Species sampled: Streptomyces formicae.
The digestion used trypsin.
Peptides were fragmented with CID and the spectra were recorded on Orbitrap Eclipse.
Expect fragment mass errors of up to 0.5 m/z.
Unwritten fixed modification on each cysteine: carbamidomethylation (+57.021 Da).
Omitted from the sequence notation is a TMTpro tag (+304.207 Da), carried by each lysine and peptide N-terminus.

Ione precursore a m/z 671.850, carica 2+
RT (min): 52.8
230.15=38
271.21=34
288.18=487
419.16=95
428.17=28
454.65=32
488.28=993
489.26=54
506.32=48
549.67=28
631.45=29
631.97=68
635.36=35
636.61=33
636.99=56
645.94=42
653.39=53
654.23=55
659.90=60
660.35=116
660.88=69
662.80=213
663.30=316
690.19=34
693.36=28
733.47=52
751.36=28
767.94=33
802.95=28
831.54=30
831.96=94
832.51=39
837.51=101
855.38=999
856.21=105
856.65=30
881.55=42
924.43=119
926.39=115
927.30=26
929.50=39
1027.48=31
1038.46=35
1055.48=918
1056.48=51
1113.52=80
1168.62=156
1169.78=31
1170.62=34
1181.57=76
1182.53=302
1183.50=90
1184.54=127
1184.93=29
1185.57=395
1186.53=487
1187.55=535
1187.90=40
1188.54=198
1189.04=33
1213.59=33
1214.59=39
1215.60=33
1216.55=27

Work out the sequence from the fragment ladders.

Charge 2+ and m/z 671.850 put the neutral mass of the precursor at 1341.685 Da.

In the y series, reading runs from the C-terminus and begins at water plus a proton (19.018):
y2 288.18: +269.16 = a mass that would fit L/I + R
y4 488.28: +200.10 = a mass that would fit A + E, or L/I + S, or T + V
y 924.43: +436.15 = an open gap
Going from the last y ion to the whole peptide (MH+): 418.26 = N with the terminal +304.21

b ladder from the N-terminus, baseline proton = 1.007:
b2 506.32: +505.31 = a mass that would fit N + S, after taking off the terminal +304.21
b3 653.39: +147.07 = F
b5 855.38: +201.99 = a mass that would fit A + M, or D + S, or T + T
b6 926.39: +71.01 = A
b7 1055.48: +129.09 = E
b8 1168.62: +113.14 = L/I
From the end of the b ladder to the whole peptide (MH+, less water): 156.06 = R

Between the cleavages of b 506.32 and y 924.43, by the precursor mass: 87.05 = S

Sequence with mass gaps: NSF(201.99 Da)AELR. Each L may be isoleucine.

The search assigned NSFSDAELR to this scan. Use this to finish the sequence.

201.99 = SD (calculated 202.059)
Peptide mass: 1341.685 Da (calculated).

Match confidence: high
Annotated peaks:
mz,ion
288.18,y2
488.28,y4
924.43,y8
506.32,b2
653.39,b3
855.38,b5
926.39,b6
1055.48,b7
1168.62,b8
271.21,y2-NH3
635.36,b3-H2O
1038.46,b7-NH3
1027.48,a7
419.16,b1 or y7++
837.51,y7 or b5-H2O
663.30,prec-H2O++
856.21,b5 isotope
927.30,b6 isotope
1056.48,b7 isotope
1169.78,b8 isotope